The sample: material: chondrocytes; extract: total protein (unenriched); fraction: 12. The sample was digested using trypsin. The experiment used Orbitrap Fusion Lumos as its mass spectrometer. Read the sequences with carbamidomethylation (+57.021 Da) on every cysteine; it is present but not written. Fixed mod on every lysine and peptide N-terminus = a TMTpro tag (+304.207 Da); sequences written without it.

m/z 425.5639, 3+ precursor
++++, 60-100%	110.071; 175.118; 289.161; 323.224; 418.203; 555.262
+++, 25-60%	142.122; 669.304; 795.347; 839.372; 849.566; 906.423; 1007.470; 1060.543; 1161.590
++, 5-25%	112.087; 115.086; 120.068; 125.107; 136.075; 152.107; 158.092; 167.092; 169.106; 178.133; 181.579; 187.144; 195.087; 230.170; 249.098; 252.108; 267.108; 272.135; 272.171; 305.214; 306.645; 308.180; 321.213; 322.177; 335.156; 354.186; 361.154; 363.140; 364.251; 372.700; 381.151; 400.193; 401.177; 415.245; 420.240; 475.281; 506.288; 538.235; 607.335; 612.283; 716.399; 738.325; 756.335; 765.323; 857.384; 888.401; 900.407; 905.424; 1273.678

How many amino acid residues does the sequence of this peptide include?
Its length is 9 residues.

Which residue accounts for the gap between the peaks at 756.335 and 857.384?
The difference is 101.049, which corresponds to threonine (T), residue mass 101.048.

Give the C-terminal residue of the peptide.
Arginine, written R.

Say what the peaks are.
immonium H (110.071) | immonium R-NH3 (112.087) | y1-NH3 (158.092) | int. GH-CO (167.092) | y1 (175.118) | int. GH (195.087) | int. HE-H2O (249.098) | int. GGH (252.108) | int. HE (267.108) | y2-NH3 (272.135) | y2 (289.161) | cleaved tag (305.214) | y5^2 (306.645) | y6^2 (335.156) | int. HEN-H2O (363.140) | int. HEN (381.151) | y3-H2O (400.193) | y3-NH3 (401.177) | y3 (418.203) | b6-H2O^2 (420.240) | y4-NH3 (538.235) | y4 (555.262) | y5 (612.283) | y6 (669.304) | y7-H2O (738.325) | y7 (756.335) | y8-H2O (839.372) | y8 (857.384)

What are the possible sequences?
LTSGGHENR (0.99)

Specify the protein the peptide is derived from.
WD repeat-containing protein 43 (Wdr43, Q6ZQL4), residues 120 to 128.

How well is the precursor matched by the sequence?
The m/z should be 425.5639 in theory, so the error is -0.1 ppm.